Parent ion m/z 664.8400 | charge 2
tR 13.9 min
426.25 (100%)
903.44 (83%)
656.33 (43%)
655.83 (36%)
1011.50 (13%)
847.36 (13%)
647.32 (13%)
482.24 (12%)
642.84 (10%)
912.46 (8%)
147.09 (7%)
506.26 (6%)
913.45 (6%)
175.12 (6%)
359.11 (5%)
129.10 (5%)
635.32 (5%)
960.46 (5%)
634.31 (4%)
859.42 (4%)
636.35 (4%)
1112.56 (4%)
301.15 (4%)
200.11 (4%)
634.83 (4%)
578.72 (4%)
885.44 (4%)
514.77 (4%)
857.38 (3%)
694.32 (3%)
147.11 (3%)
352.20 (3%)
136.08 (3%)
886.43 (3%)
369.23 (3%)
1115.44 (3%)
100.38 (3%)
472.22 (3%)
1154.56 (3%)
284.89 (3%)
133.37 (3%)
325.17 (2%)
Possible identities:
1. QATPSRFDGPPR (confidence 70%)
Observed mass: 1327.665 Da
Annotation:
426.25 (100%) "y4"
903.44 (83%) "b8"
656.33 (43%) "p-NH3^2"
655.83 (36%) "p-H2O^2"
1011.50 (13%) "y9-NH3"
847.36 (13%) "unassigned"
647.32 (13%) "unassigned"
482.24 (12%) "unassigned"
642.84 (10%) "unassigned"
912.46 (8%) "unassigned"
147.09 (7%) "unassigned"
506.26 (6%) "y9-NH3^2"
913.45 (6%) "unassigned"
175.12 (6%) "y1"
359.11 (5%) "unassigned"
129.10 (5%) "unassigned"
635.32 (5%) "unassigned"
960.46 (5%) "b9"
634.31 (4%) "unassigned"
859.42 (4%) "unassigned"
636.35 (4%) "unassigned"
1112.56 (4%) "y10-NH3"
301.15 (4%) "b3"
200.11 (4%) "b2"
634.83 (4%) "unassigned"
578.72 (4%) "unassigned"
885.44 (4%) "b8-H2O"
514.77 (4%) "y9^2"
857.38 (3%) "unassigned"
694.32 (3%) "unassigned"
147.11 (3%) "unassigned"
352.20 (3%) "y3-NH3"
136.08 (3%) "unassigned"
886.43 (3%) "unassigned"
369.23 (3%) "y3"
1115.44 (3%) "unassigned"
100.38 (3%) "unassigned"
472.22 (3%) "b9-NH3^2"
1154.56 (3%) "b11"
284.89 (3%) "unassigned"
133.37 (3%) "unassigned"
325.17 (2%) "unassigned"

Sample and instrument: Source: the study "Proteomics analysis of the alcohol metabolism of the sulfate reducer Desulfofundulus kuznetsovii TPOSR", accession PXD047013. The sample comes from Desulfofundulus sp. TPOSR. Peptides were produced with trypsin as the protease. Fragmentation by HCD; spectra measured on Orbitrap Exploris 480.